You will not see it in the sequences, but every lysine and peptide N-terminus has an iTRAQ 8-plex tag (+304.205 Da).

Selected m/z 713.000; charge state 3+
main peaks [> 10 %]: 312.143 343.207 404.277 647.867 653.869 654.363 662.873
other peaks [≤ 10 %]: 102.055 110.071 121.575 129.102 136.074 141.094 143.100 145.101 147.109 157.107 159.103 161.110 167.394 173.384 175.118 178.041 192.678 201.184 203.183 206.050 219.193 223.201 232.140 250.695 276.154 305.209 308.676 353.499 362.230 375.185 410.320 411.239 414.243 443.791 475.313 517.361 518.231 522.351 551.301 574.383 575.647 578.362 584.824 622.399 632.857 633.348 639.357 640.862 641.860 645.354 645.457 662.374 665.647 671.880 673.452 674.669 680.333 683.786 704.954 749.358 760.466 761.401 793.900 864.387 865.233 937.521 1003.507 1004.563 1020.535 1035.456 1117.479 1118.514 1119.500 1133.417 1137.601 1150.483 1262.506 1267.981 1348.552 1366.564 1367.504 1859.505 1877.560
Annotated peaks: y(1) +R 175.118; y(3) +PA 343.207; y(4) +A 414.243; y(5) +H 551.301; y(5)²⁺ 276.154; b(1) +V 404.277; b(2) +I 517.361; b(3) +G 574.383; b(4) +V 673.452; y(1)-H2O 157.107; y(7)-H3PO4 749.358; y(7)-H3PO4²⁺ 375.185; y(8)-H3PO4 864.387; y(10)-H3PO4 1035.456; y(10)-H3PO4²⁺ 518.231; y(11)-H3PO4 1150.483; y(13)-H3PO4 1366.564; y(13)-H3PO4²⁺ 683.786; a(4) 645.457; prec-H3PO4³⁺ 680.333; Imm-E 102.055; Imm-H 110.071; whole tag 305.209
Candidate: VIGVSEDGNDS[Phospho]EHAPAR
Est. probability: 99%
Mods: phosphorylation on S11 | Molecular formula: C78[13C]7H138N26[15N]O35P | Calculated mass: 2135.9791 Da | Explained intensity: 25% | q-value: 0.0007 | Protein: Uncharacterized protein (PTTT1_LOCUS38181, A0A8J9X671) | Location: 104-120 | Species: Phaeodactylum tricornutum | Measured neutral mass: 2135.978 Da | Order taken from the database: S5-E12, P15-A16

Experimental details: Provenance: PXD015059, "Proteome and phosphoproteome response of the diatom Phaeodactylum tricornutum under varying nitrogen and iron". The biological source of the sample is Phaeodactylum tricornutum. Recorded for this sample: material: cells. Digestion protease: trypsin. Data were collected on LTQ Orbitrap Velos.